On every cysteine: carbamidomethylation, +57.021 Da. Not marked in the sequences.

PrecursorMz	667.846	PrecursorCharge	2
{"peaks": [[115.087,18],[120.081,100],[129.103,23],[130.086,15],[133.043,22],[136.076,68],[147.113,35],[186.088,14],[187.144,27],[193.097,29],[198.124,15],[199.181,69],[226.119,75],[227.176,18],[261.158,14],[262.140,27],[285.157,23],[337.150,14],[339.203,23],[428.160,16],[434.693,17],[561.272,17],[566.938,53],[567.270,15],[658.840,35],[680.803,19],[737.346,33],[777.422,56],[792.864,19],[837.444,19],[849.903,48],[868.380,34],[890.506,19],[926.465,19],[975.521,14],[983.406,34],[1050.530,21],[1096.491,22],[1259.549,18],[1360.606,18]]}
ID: QGVCIGLSEIMK
Posterior probability: 0.90
Modifications: only the fixed ones
Chemical formula: C56H99N15O18S2
Theoretical neutral mass: 1333.6734 Da
Share of listed intensity explained: 24%
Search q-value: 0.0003
Precursor neutral mass: 1333.677 Da
Residues the ladder does not order: Q1-G2, G6-M11
Identified fragments: y_7+ 777.422, y_1+ 147.113, p-H2O++ 658.840, y_1-H2O+ 129.103, b_3+ 285.157, immonium C(cam) 133.043, y_9+ 1050.530, y_8+ 890.506, b_4-NH3+ 428.160, y_1-NH3+ 130.086, b_2+ 186.088

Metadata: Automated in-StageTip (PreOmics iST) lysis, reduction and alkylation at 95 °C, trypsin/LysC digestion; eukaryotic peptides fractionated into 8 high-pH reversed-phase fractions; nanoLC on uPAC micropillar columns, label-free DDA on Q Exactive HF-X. The sample: organism: Gallus gallus; fraction: high-pH fraction 7. Proteins were subjected to digestion with trypsin. These are HCD spectra.